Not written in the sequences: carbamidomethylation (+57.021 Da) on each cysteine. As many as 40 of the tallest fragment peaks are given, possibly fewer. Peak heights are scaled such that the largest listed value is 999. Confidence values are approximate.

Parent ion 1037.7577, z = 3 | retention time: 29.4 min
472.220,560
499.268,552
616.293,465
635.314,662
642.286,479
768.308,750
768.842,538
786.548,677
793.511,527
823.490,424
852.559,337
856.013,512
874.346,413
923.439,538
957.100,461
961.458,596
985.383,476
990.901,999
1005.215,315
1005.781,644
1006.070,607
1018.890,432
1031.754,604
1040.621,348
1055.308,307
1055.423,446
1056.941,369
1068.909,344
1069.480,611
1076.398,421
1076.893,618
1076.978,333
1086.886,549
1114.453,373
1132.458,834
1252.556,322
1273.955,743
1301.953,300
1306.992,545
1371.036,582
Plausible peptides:
1. LWAQDGSEDEPPKDSDGEDPET[Phospho]AAVGCR (35%)
2. LWAQDGSEDEPPKDS[Phospho]DGEDPETAAVGCR (20%)
The doubt is over which residue is modified.
Observed mass: 3110.251 Da
Fragment matches (first sequence):
499.268  b4
616.293  y6-NH3
985.383  b9-NH3
990.901  y18²⁺
1031.754  precursor-H2O³⁺
1055.423  y19²⁺
1114.453  b10-NH3
1306.992  y24²⁺
1371.036  y25²⁺

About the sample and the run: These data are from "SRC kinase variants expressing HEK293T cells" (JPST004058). The sample was sourced from Homo sapiens. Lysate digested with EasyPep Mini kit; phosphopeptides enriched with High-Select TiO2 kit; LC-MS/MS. Recorded for this sample: strain: HEK293T; material: cell lysate; extract: TiO2 phosphopeptide enrichment. Enzymatic digestion was performed using trypsin.